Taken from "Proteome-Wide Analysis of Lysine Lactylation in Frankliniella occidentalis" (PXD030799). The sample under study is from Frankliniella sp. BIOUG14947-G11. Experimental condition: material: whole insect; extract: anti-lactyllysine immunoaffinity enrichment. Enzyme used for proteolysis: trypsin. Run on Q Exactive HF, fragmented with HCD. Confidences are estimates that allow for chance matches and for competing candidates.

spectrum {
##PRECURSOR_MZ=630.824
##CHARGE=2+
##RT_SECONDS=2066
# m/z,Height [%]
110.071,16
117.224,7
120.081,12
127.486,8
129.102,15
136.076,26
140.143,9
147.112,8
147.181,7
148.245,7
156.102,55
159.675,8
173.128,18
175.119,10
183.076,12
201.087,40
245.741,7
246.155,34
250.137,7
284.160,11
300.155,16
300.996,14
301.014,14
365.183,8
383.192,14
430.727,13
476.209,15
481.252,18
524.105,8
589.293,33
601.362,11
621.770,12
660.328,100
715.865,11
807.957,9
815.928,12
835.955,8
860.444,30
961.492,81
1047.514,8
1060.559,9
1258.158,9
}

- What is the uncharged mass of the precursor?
  1259.633 Da. Working: subtract the proton mass 1.00728 from the m/z, then multiply by 2.

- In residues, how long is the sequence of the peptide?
  It has 11 residues.

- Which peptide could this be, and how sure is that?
  EAVTK[+72.0211]ALDDAR (prob. 90%)

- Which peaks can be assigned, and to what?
  175.119 -> y(1); 246.155 -> y(2); 476.209 -> y(4); 589.293 -> y(5); 660.328 -> y(6); 860.444 -> y(7); 430.727 -> y(7)^2; 961.492 -> y(8); 481.252 -> y(8)^2; 1060.559 -> y(9); 201.087 -> b(2); 300.155 -> b(3); 183.076 -> b(2)-H2O; 383.192 -> b(4)-H2O

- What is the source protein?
  Sterol carrier protein 2 (LOC113212065, A0A6J1T051, Frankliniella occidentalis), residues 33 to 43.